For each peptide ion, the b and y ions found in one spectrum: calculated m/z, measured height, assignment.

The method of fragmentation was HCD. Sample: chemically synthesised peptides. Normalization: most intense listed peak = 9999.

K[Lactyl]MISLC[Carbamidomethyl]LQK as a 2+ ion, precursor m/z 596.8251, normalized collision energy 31
147.1128 [4638] (y(1))
275.1714 [3652] (y(2))
332.1638 [9999] (b(2))
388.2554 [3156] (y(3))
403.2010 [329] (b(6)^2)
445.2479 [4043] (b(3))
459.7430 [68] (b(7)^2)
548.2861 [186] (y(4))
645.3640 [788] (b(5))
661.3702 [311] (y(5))
748.4022 [88] (y(6))
992.5267 [123] (y(8))

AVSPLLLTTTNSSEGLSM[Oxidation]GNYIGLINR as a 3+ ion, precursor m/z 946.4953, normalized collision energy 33
171.1128 [1283] (b(2))
175.1190 [2988] (y(1))
258.1448 [1357] (b(3))
289.1619 [2849] (y(2))
355.1976 [624] (b(4))
402.2459 [2695] (y(3))
468.2816 [921] (b(5))
515.3300 [1096] (y(4))
572.3515 [8349] (y(5))
581.3657 [2344] (b(6))
685.4355 [5634] (y(6))
694.4498 [2676] (b(7))
848.4988 [2551] (y(7))
962.5418 [3200] (y(8))
1019.5632 [9999] (y(9))
1471.7639 [574] (b(15))

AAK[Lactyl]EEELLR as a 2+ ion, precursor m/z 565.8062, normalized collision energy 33
143.0815 [1116] (b(2))
175.1190 [3838] (y(1))
288.2030 [2019] (y(2))
343.1976 [2614] (b(3))
401.2871 [1505] (y(3))
472.2402 [216] (b(4))
494.7691 [2624] (y(7)^2)
530.2877 [317] (y(8)^2)
530.3297 [1758] (y(4))
601.2828 [182] (b(5))
659.3723 [7704] (y(5))
788.4149 [9999] (y(6))
988.5309 [3525] (y(7))
1059.5681 [190] (y(8))

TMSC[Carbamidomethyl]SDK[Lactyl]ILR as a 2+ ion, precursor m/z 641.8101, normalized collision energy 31
175.1190 [5786] (y(1))
233.0954 [9369] (b(2))
288.2030 [4538] (y(2))
320.1275 [2165] (b(3))
401.2871 [2390] (y(3))
402.2347 [491] (y(6)^2)
482.2500 [183] (y(7)^2)
525.7661 [179] (y(8)^2)
601.4032 [4502] (y(4))
716.4301 [5112] (y(5))
803.4622 [9999] (y(6))
995.4172 [197] (b(8))

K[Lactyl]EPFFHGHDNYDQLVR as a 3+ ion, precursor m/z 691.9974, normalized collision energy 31
175.1190 [2719] (y(1))
274.1874 [1006] (y(2))
330.1660 [2605] (b(2))
387.2714 [102] (y(3))
515.3300 [1764] (y(4))
580.2782 [144] (y(9)^2)
608.7889 [905] (y(10)^2)
630.3569 [1037] (y(5))
677.3184 [1139] (y(11)^2)
750.8525 [1053] (y(12)^2)
780.3311 [279] (b(12)^2)
793.4203 [322] (y(6))
824.3868 [1212] (y(13)^2)
872.9131 [9999] (y(14)^2)
907.4632 [1533] (y(7))
915.4359 [232] (b(7))
1022.4902 [813] (y(8))
1159.5491 [446] (y(9))
1216.5706 [1542] (y(10))
1353.6294 [550] (y(11))
1500.6979 [491] (y(12))
1647.7662 [75] (y(13))

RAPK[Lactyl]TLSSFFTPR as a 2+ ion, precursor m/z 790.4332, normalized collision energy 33
175.1190 [9999] (y(1))
228.1455 [2800] (b(2))
272.1717 [4621] (y(2))
676.8641 [2539] (y(11)^2)
841.4203 [2158] (y(7))
1055.5520 [3486] (y(9))
1060.5786 [5883] (b(9))
1207.6470 [4614] (b(10))
1308.6947 [6923] (b(11))
1352.7208 [9750] (y(11))
1423.7579 [7821] (y(12))

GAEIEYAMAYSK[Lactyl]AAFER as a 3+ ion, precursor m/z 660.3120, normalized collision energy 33
129.0659 [3115] (b(2))
175.1190 [3957] (y(1))
258.1085 [4760] (b(3))
304.1616 [974] (y(2))
371.1925 [799] (b(4))
397.2138 [521] (y(6)^2)
440.7298 [437] (y(7)^2)
451.2299 [3576] (y(3))
500.2351 [501] (b(5))
522.2615 [6425] (y(8)^2)
522.2671 [6425] (y(4))
593.3042 [9999] (y(5))
663.2985 [330] (b(6))
734.3356 [754] (b(7))
793.4203 [3693] (y(6))
865.3760 [527] (b(8))
880.4523 [8837] (y(7))
936.4131 [836] (b(9))
1043.5156 [5527] (y(8))
1114.5527 [4253] (y(9))
1245.5933 [1760] (y(10))
1316.6304 [990] (y(11))
1479.6937 [286] (y(12))

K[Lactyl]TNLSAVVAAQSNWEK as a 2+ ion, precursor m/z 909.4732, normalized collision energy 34
147.1128 [1950] (y(1))
276.1554 [559] (y(2))
302.1711 [5864] (b(2))
416.2140 [9999] (b(3))
462.2347 [1671] (y(3))
529.2980 [2903] (b(4))
576.2776 [1800] (y(4))
663.3097 [3872] (y(5))
687.3672 [793] (b(6))
786.4356 [712] (b(7))
791.3682 [2280] (y(6))
862.4053 [4057] (y(7))
885.5040 [475] (b(8))
933.4424 [6840] (y(8))
1032.5109 [6694] (y(9))
1131.5793 [3740] (y(10))
1202.6165 [4567] (y(11))
1289.6484 [6581] (y(12))
1402.7325 [1377] (y(13))
1516.7754 [1349] (y(14))

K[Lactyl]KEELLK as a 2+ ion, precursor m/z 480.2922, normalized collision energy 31
147.1128 [9999] (y(1))
260.1969 [2356] (y(2))
294.1554 [397] (b(4)^2)
329.2183 [2311] (b(2))
350.6974 [166] (b(5)^2)
373.2809 [699] (y(3))
458.2609 [1142] (b(3))
502.3235 [685] (y(4))
587.3035 [1391] (b(4))
631.3661 [3647] (y(5))
700.3876 [4711] (b(5))
759.4611 [2044] (y(6))
813.4716 [2323] (b(6))